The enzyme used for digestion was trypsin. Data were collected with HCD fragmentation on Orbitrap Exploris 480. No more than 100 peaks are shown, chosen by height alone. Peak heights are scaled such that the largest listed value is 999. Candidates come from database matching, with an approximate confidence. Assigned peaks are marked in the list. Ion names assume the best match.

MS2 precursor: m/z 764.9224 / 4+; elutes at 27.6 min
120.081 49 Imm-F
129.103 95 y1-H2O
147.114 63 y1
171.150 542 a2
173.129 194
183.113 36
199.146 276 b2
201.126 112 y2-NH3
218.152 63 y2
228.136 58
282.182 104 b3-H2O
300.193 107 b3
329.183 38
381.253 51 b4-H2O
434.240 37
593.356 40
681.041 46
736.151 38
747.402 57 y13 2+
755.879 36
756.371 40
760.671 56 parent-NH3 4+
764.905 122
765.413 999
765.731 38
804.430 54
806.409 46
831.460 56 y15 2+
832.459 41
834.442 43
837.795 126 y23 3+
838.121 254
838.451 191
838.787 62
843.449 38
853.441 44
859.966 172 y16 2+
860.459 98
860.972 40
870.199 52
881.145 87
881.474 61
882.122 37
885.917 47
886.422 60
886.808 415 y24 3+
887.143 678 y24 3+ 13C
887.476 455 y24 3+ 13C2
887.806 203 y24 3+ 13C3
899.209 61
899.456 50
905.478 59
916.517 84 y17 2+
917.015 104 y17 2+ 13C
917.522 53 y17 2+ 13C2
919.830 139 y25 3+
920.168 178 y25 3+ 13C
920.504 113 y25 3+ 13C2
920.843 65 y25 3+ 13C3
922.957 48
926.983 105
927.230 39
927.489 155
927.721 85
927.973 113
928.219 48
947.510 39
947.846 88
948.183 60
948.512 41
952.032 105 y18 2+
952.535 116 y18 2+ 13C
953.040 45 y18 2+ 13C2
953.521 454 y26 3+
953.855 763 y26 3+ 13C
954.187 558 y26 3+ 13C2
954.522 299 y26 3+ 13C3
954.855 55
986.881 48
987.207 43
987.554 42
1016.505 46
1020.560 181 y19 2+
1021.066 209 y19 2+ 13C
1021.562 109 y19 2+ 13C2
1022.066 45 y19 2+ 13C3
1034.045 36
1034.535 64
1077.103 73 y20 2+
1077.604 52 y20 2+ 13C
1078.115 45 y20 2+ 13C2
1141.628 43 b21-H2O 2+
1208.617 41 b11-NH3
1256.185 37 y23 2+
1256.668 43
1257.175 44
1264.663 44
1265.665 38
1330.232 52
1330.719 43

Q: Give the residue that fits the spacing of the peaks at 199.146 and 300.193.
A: Taking the difference yields 101.047, in agreement with threonine (T), residue mass 101.048.

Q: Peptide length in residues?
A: A total of 28 residues.

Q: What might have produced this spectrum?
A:
* VVTVFTEQIHALGPATRHENVSPELLAK (0.99)